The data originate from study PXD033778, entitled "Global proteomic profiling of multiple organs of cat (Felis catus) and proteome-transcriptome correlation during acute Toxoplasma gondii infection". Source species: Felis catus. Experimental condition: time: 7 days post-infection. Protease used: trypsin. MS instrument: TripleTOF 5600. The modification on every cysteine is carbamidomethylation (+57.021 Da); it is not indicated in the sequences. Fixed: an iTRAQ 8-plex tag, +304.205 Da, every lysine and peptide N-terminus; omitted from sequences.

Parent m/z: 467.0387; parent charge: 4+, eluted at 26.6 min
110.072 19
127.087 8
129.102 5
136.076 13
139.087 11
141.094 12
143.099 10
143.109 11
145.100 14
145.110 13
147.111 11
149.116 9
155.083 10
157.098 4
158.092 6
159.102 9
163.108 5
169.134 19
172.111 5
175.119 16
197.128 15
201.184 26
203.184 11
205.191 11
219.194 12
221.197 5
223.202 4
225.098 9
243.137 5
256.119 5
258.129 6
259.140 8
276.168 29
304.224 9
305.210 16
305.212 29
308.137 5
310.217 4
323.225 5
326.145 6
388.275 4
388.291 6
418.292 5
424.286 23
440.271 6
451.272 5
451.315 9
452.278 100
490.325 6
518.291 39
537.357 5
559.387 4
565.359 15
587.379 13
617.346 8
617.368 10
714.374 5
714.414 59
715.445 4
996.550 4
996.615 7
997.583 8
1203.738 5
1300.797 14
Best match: FIPGKPVLETR
Probability correct: 99%
Modified residues: only the fixed ones
Elemental formula: C73[13C]14H145N21[15N]2O21
Neutral mass: 1864.126 Da
Annotated peaks:
110.072 19 ?
127.087 8 int. PG-CO
129.102 5 ?
136.076 13 ?
139.087 11 ?
141.094 12 ?
143.099 10 ?
143.109 11 ?
145.100 14 ?
145.110 13 ?
147.111 11 ?
149.116 9 ?
155.083 10 int. PG
157.098 4 ?
158.092 6 y1-NH3+
159.102 9 ?
163.108 5 ?
169.134 19 int. PV-CO
172.111 5 ?
175.119 16 y1+
197.128 15 int. PV
201.184 26 ?
203.184 11 ?
205.191 11 ?
219.194 12 ?
221.197 5 ?
223.202 4 ?
225.098 9 ?
243.137 5 int. LE
256.119 5 ?
258.129 6 ?
259.140 8 y2-NH3+
276.168 29 y2+
304.224 9 ?
305.210 16 ?
305.212 29 intact tag
308.137 5 ?
310.217 4 ?
323.225 5 ?
326.145 6 ?
388.275 4 ?
388.291 6 ?
418.292 5 ?
424.286 23 a1+
440.271 6 ?
451.272 5 ?
451.315 9 ?
452.278 100 b1+
490.325 6 ?
518.291 39 y4+
537.357 5 ?
559.387 4 ?
565.359 15 b2+
587.379 13 int. PGK
617.346 8 ?
617.368 10 y5+
714.374 5 ?
714.414 59 y6+
715.445 4 ?
996.550 4 ?
996.615 7 ?
997.583 8 ?
1203.738 5 y8+
1300.797 14 y9+